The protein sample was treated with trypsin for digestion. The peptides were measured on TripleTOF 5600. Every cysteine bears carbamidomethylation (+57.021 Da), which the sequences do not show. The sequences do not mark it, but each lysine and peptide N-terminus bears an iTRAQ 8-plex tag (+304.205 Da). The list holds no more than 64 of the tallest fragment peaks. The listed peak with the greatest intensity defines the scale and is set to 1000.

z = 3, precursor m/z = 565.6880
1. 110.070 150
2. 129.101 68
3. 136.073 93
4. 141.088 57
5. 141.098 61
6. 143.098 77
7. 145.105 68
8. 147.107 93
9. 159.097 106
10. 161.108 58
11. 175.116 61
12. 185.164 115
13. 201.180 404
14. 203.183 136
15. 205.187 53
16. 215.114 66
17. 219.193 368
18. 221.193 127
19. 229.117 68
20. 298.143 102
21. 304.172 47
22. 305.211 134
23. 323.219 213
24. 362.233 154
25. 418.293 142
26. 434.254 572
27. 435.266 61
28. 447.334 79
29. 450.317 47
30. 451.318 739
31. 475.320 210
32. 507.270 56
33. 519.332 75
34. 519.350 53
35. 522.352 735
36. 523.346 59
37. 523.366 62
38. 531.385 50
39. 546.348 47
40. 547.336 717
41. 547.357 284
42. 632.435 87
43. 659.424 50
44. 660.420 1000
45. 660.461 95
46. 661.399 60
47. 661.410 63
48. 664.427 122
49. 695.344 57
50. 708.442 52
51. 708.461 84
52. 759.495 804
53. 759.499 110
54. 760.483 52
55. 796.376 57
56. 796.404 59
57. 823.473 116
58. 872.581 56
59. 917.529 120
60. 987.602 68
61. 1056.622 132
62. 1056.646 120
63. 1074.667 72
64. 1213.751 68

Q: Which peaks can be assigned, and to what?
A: 451.318 [y1 +K], 522.352 [y2 +A], 708.461 [y4 +SV], 823.473 [y5 +D], 434.254 [b1 +E], 547.336 [b2 +I], 660.420 [b3 +I], 759.495 [b4 +V], 872.581 [b5 +I], 987.602 [b6 +D], 1056.622 [b7-H2O], 519.350 [a2], 632.435 [a3], 229.117 [ID internal], 305.211 [whole tag]

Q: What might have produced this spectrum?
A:
1. EIIVIDSVAK (secure)

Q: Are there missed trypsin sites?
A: No missed sites.

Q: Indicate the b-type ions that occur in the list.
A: b1, b2, b3, b4, b5 and b6.